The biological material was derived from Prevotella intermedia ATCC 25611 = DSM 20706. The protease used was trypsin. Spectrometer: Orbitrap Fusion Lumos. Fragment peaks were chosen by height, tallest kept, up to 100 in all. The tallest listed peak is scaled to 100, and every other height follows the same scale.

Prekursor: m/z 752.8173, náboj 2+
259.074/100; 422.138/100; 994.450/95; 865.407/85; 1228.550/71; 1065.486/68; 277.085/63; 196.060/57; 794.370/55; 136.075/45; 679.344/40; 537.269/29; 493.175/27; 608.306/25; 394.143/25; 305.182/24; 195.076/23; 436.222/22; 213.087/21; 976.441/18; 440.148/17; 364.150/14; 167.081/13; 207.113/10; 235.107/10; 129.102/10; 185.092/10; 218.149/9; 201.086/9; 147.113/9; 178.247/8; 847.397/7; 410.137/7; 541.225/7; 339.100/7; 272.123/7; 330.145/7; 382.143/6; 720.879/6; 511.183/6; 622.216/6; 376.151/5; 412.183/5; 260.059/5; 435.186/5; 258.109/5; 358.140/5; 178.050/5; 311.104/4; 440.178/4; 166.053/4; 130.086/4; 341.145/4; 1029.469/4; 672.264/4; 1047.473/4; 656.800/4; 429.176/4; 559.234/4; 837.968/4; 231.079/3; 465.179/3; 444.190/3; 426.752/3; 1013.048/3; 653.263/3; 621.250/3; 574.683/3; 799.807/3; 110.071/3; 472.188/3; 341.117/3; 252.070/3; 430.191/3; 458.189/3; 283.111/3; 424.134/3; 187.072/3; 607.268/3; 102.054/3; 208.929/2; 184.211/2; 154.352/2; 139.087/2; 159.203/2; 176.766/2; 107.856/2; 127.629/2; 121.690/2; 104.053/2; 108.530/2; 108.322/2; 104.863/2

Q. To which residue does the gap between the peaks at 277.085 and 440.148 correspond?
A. The distance between the peaks is 163.063, which fits the residue mass of tyrosine (Y), 163.063.

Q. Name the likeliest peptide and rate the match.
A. {"EM(+15.99)YAEADAATMSAK": 0.99}

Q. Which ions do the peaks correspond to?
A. y(1) at 147.113; y(2) at 218.149; y(3) at 305.182; y(4) at 436.222; y(5) at 537.269; y(6) at 608.306; y(7) at 679.344; y(8) at 794.370; y(9) at 865.407; y(10) at 994.450; y(11) at 1065.486; y(12) at 1228.550; b(2) at 277.085; b(3) at 440.148; b(4) at 511.183; y(1)-H2O at 129.102; y(1)-NH3 at 130.086; y(9)-H2O at 847.397; y(10)-H2O at 976.441; y(11)-H2O at 1047.473; b(2)-CH4SO at 213.087; b(2)-H2O at 259.074; b(3)-CH4SO at 376.151; b(3)-H2O at 422.138; b(4)-H2O at 493.175; b(5)-H2O at 622.216; a(1) at 102.054; int AD at 187.072; int AE at 201.086; int YA-CO at 207.113; int YA at 235.107; int ADA at 258.109; int AEA at 272.123; int M(+15.99)Y-CO at 283.111; int M(+15.99)Y at 311.104; int YAE at 364.150; int M(+15.99)YA at 382.143; int YAEA at 435.186; imm M at 104.053; imm Y at 136.075

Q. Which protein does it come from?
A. Tryptophanase (tnaA, E9RK37), residues 243 to 256; the same sequence is also encoded elsewhere (other genes: 2).

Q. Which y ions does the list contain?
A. y1, y2, y3, y4, y5, y6, y7, y8, y9, y10, y11 and y12.

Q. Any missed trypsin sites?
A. Zero.

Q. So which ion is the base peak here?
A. The identity of the m/z 259.074 peak is b(2)-H2O: the first 2 residues (EM), charge 1+ after loss of water.